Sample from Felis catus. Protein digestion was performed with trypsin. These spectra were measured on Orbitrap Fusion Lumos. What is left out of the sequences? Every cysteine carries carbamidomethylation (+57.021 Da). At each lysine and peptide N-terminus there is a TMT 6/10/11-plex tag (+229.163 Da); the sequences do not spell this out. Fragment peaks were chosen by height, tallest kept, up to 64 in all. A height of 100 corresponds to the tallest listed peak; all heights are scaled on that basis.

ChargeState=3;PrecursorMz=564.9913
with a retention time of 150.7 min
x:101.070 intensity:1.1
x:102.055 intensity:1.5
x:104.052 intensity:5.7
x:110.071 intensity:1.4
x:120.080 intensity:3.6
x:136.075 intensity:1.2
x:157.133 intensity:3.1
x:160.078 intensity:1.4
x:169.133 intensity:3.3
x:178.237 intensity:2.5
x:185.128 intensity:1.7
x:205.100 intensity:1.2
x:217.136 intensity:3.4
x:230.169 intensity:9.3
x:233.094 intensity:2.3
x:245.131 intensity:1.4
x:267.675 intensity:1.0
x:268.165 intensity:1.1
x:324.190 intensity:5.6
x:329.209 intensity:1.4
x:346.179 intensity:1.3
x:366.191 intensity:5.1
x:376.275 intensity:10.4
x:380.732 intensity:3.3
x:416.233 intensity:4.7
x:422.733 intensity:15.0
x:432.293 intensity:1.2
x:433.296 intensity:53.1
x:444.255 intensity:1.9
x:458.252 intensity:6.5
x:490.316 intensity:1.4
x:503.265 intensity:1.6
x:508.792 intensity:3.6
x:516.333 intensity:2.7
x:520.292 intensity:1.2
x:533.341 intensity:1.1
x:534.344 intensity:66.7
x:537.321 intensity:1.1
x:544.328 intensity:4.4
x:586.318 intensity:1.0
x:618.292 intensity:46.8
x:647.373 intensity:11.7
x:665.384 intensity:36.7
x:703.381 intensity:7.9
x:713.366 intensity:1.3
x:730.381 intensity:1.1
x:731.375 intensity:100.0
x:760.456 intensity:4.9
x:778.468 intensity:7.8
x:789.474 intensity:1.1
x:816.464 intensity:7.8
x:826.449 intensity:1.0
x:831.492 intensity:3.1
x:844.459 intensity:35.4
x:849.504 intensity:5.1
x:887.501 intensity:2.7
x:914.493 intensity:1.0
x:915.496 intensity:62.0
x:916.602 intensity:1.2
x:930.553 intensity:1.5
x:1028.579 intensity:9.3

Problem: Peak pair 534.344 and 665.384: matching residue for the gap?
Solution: The residue mass of methionine (M) is 131.040, which matches the gap of 131.040.

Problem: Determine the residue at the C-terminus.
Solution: It is lysine (K).

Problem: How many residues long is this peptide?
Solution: 12 residues.

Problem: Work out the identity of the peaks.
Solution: y1 +K = 376.275; y2 +G = 433.296; y3 +T = 534.344; y3 2+ = 267.675; y4 +M = 665.384; y5 +L = 778.468; y6 +A = 849.504; b2 +AD = 416.233; b3 +S = 503.265; b4 +D = 618.292; b5 +L = 731.375; b6 +L = 844.459; b7 +A = 915.496; b8 +L = 1028.579; y3-H2O = 516.333; y4-H2O = 647.373; y4-H2O 2+ = 324.190; y5-H2O = 760.456; y5-H2O 2+ = 380.732; y6-H2O = 831.492; b5-H2O = 713.366; b6-H2O = 826.449; a5 = 703.381; a6 = 816.464; a7 = 887.501; int. LA-CO = 157.133; int. LA = 185.128; int. MT-CO = 205.100; int. LM-CO = 217.136; int. MT = 233.094; int. LM = 245.131; int. LMT = 346.179; imm(M) = 104.052; tag ion = 230.169

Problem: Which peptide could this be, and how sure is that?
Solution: ADSDLLALMTGK
Estimated confidence: 99%
Competing matches: none in contention

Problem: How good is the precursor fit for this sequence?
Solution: The error is -0.8 ppm relative to the theoretical m/z of 564.9917.

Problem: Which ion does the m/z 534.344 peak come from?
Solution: Ion y3 is the peak at m/z 534.344: the last 3 residues (TGK), charge 1+.

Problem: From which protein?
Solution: Sterol carrier protein 2 (SCP2, A0ABI7ZBT2), residues 515 to 526.

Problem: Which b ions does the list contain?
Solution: b2, b3, b4, b5, b6, b7 and b8.